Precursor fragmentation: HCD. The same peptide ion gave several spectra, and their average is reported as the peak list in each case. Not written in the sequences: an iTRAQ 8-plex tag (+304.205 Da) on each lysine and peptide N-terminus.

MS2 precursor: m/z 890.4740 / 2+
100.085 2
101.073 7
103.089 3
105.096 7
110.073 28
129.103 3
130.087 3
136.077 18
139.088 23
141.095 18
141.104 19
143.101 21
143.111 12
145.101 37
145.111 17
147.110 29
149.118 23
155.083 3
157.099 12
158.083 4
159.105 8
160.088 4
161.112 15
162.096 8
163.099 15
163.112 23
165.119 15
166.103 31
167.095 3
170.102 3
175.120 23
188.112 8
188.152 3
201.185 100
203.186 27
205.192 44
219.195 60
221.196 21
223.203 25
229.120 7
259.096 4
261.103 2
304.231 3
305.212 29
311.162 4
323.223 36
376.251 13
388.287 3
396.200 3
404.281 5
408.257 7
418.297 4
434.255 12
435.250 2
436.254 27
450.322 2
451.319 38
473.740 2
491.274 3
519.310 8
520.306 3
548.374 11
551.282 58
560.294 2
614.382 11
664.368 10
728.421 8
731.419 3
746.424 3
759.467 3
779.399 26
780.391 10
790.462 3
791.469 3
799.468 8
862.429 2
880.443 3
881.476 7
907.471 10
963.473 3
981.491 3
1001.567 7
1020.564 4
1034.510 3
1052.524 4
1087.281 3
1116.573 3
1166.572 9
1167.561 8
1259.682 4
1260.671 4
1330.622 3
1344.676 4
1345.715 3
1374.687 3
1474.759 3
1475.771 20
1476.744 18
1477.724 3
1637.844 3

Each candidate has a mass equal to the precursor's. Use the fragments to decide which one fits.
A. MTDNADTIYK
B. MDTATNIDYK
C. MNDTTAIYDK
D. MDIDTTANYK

Pick D, MDIDTTANYK. Counting the matched b and y ions gives 5 for A, 6 for B, 3 for C and 15 for D.

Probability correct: 99%
Identified fragments: immonium Y 136.077 | intact tag 305.212 | a1 408.257 | b1 436.254 | y1 451.319 | b2 551.282 | y2 614.382 | b3 664.368 | y3 728.421 | b4 779.399 | b4 isotope 780.391 | y4 799.468 | b5-H2O 862.429 | b5 880.443 | prec-H2O^2+ 881.476 | b6-H2O 963.473 | b6 981.491 | y6 1001.567 | b7-H2O 1034.510 | b7 1052.524 | y7 1116.573 | b8 1166.572 | b8 isotope 1167.561 | y9 1344.676